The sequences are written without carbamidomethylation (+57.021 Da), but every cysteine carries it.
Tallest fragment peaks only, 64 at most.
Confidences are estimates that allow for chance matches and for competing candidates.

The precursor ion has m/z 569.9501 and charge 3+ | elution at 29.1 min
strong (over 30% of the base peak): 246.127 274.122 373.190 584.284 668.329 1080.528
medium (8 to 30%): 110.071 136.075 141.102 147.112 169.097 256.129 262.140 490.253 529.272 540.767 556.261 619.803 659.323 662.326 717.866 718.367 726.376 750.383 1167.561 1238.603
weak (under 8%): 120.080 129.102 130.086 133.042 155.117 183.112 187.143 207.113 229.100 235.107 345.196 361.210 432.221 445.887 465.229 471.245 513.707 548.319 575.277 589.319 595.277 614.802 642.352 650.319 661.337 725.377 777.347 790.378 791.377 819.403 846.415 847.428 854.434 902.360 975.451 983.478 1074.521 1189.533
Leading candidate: CLVPASPEQHVEVDK, probability 99%
Modifications: only the fixed ones | Elemental formula: C73H118N20O25S | Mass error: -0.8 ppm | Share of listed intensity explained: 75% | Bond coverage: 13 of 14 | Organism: Homo sapiens | Measured neutral mass: 1706.828 Da | Stretches of unproven order: C1-L2
Fragment assignments: 110.07 (immonium H), 129.10 (y1-H2O), 130.09 (y1-NH3), 133.04 (a1), 141.10 (internal-PA-CO), 147.11 (y1), 169.10 (internal-PA), 246.13 (a2), 256.13 (internal-PAS), 262.14 (y2), 274.12 (b2), 345.20 (a3), 361.21 (y3), 373.19 (b3), 445.89 (y12^3), 490.25 (y4), 540.77 (y9^2), 575.28 (y10-H2O^2), 584.28 (y10^2), 589.32 (y5), 619.80 (y11^2), 659.32 (y12-H2O^2), 668.33 (y12^2), 717.87 (y13^2), 718.37 (y13^2 isotope), 726.38 (y6), 854.43 (y7), 983.48 (y8), 1080.53 (y9), 1167.56 (y10), 1238.60 (y11)
Likely interfering peptide: HSGQFTDEYLPEQR, charge 3, m/z 569.60; its peaks: 432.22 (y3), 529.27 (y4), 642.35 (y5), 902.36 (b8)

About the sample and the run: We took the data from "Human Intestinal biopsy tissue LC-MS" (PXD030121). Organism of origin: Homo sapiens. Experimental condition: material: colon biopsy tissue; clinical group: severe ulcerative colitis; treatment: none (no infliximab history). The proteins were cleaved with trypsin. Data were collected with HCD fragmentation on Orbitrap Exploris 480.